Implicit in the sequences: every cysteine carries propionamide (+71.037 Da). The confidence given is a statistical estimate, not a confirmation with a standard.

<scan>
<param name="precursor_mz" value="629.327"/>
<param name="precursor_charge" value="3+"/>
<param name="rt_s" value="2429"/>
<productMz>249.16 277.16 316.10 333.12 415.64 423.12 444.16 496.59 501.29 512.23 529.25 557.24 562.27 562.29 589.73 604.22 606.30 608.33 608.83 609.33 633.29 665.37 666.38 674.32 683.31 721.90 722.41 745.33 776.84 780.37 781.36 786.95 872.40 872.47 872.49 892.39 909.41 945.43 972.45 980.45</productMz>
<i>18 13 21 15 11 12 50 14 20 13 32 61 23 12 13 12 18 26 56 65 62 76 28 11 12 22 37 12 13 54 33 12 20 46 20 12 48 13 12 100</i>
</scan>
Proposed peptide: (pyro)-EGM(ox)QLISEKPETEAVVK (40%); alternatively something else (60%)
Measured neutral mass: 1884.959 Da
Assigned peaks:
  872.47 y8+
  608.83 y11++
  665.37 y12++
  721.90 y13++
  316.10 b3+
  444.16 b4+
  557.24 b5+
  529.25 a5+
  333.12 internal GM(ox)Q
  609.33 y11++ iso1
  722.41 y13++ iso1

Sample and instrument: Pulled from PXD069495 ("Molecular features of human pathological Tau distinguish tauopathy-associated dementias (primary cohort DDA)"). Taxonomy: Homo sapiens. Sample details: material: cerebral cortex; clinical group: chronic traumatic encephalopathy; extract: sarkosyl-insoluble fraction. The protease here was trypsin. Measurements were performed with timsTOF Pro as the instrument.